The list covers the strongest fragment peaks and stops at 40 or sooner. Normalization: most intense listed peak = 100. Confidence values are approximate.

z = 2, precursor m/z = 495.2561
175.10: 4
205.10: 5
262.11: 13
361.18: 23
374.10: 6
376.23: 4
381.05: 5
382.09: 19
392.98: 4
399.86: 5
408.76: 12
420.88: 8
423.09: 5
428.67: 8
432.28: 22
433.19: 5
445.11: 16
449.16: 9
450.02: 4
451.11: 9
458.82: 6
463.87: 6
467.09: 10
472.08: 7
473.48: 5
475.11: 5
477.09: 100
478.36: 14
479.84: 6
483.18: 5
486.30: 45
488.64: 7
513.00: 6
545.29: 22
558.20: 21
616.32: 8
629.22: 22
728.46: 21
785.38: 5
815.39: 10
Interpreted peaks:
175.10: y1+
262.11: y2+
361.18: y3+
432.28: y4+
545.29: y5+
616.32: y6+
408.76: y8++
374.10: b3+
445.11: b4+
558.20: b5+
629.22: b6+
728.46: b7+
815.39: b8+
486.30: prec-H2O++
433.19: y4+ isotope
Candidates, best first:
1) (ac)-MEAALAVSR, probability 0.99
Mods: acetylation on the N-terminus
Precursor error: -3.6 ppm
Share of listed intensity explained: 48%
From protein: trans-L-3-hydroxyproline dehydratase (L3hypdh, A6HC29)
Protein positions: 1-9
Precursor neutral mass: 988.498 Da
Residues whose order the peaks leave open: E2-A3

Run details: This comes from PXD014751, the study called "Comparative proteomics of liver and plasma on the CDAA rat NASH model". Organism of origin: Rattus norvegicus. The sample: strain: Han Wistar (RjHan:WI); time: 12 weeks on diet; diet: CDAA and CSAA animals mixed in one TMT plex. Peptides were generated by digestion with trypsin. Instrument used: Orbitrap Fusion Lumos. Fragmentation used: CID. Expect fragment mass errors of up to 0.5 m/z.